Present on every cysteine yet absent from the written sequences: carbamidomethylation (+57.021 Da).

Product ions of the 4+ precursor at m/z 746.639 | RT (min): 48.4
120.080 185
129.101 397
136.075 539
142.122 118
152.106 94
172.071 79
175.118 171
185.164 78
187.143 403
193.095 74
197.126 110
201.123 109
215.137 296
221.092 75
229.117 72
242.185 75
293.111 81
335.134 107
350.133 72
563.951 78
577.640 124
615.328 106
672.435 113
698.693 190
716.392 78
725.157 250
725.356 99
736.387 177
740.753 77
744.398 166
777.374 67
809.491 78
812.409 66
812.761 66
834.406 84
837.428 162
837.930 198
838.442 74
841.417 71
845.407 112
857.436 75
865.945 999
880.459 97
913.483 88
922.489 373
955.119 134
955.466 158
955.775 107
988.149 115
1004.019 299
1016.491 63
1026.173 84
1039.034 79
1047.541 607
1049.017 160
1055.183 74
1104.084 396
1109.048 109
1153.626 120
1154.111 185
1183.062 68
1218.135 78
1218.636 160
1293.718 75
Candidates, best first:
1) LTNGYEVISYIGGEGHNLQEHSVVLVR, 99%
Monoisotopic mass: 2982.5199 Da
Matched intensity: 67%
Backbone bonds with an ion: 14 of 26
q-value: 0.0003
Neutral mass: 2982.527 Da
Order taken from the database: L1-T2, N3-Y5, G13-E14, G15-H16, N17-E20, S22-V26
Matched peaks:
175.118  y1
672.435  y6
809.491  y7
1293.718  y11
744.398  y13++
837.428  y15++
865.945  y16++
577.640  y16+++
922.489  y17++
615.328  y17+++
1004.019  y18++
1047.541  y19++
698.693  y19+++
1104.084  y20++
736.387  y20+++
1153.626  y21++
1218.135  y22++
215.137  b2
777.374  b7
857.436  y16-NH3++
913.483  y17-H2O++
1039.034  y19-NH3++
197.126  b2-H2O
187.143  a2
172.071  NG internal
193.095  GY-CO internal
201.123  IS internal
221.092  GY internal
229.117  EV internal
293.111  YE internal
335.134  NGY internal
350.133  GYE internal
136.075  imm Y
837.930  y15++ 13C
1218.636  y22++ 13C

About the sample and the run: Digestion: trypsin. Instrument and fragmentation method: Orbitrap Exploris 480, HCD.